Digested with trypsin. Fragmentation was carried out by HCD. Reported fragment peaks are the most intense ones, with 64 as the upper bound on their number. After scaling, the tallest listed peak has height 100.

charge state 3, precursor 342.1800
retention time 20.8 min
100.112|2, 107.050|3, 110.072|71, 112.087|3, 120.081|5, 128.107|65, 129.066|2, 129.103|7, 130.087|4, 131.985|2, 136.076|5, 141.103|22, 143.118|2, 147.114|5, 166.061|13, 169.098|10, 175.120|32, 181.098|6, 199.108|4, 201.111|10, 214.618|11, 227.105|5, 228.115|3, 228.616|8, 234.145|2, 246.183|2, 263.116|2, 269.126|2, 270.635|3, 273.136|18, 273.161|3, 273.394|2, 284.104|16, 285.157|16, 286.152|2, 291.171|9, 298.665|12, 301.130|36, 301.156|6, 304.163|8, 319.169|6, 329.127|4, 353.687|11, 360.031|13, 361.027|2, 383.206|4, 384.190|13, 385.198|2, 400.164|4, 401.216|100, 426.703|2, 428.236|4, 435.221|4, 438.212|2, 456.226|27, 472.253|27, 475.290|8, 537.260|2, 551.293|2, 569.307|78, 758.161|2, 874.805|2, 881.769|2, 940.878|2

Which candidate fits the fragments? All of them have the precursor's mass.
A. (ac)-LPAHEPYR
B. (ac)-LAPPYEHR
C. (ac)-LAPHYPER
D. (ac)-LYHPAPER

D

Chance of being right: 0.99
Identified fragments:
y1 175.120
y2 304.163
y3 401.216
y3(2+) 201.111
y4 472.253
y5 569.307
y5(2+) 285.157
y6(2+) 353.687
y7(2+) 435.221
b2 319.169
b3 456.226
b3(2+) 228.616
y2-H2O 286.152
y3-H2O 383.206
y3-NH3 384.190
y4-NH3(2+) 228.115
y5-H2O 551.293
y7-NH3(2+) 426.703
b2-H2O 301.156
b3-H2O 438.212
a1 128.107
a2 291.171
PA-CO internal 141.103
PA internal 169.098
PE-CO internal 199.108
PE internal 227.105
YH-CO internal 273.136
YH internal 301.130
imm. H 110.072
imm. R-NH3 112.087
imm. Y 136.076